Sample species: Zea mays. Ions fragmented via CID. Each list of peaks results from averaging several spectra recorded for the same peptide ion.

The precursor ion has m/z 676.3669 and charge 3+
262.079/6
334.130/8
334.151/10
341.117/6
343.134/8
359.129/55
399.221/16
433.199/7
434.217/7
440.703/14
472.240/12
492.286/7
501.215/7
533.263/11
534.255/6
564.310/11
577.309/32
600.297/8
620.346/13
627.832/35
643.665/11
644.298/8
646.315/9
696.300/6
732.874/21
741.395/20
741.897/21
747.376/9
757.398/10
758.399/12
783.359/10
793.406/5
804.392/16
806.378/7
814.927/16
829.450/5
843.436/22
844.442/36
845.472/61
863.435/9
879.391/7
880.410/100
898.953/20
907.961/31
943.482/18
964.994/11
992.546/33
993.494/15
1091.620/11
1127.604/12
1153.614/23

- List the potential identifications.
    VLEGFQVTPIWHQGFIR	0.99

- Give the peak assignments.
  334.130: internal EGF
399.221: b4
472.240: y7(2+)
492.286: y4
577.309: y9(2+)
620.346: y5
627.832: y10(2+)
732.874: y12-NH3(2+)
741.395: y12(2+)
741.897: y12(2+) 13C
757.398: y6
814.927: y13(2+)
843.436: y14(2+)
898.953: y15-H2O(2+)
907.961: y15(2+)
943.482: y7
1153.614: y9

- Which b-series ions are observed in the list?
  b4.

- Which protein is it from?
  Tocopherol cyclase, chloroplastic (SXD1, Q94FY8), residues 184 to 200.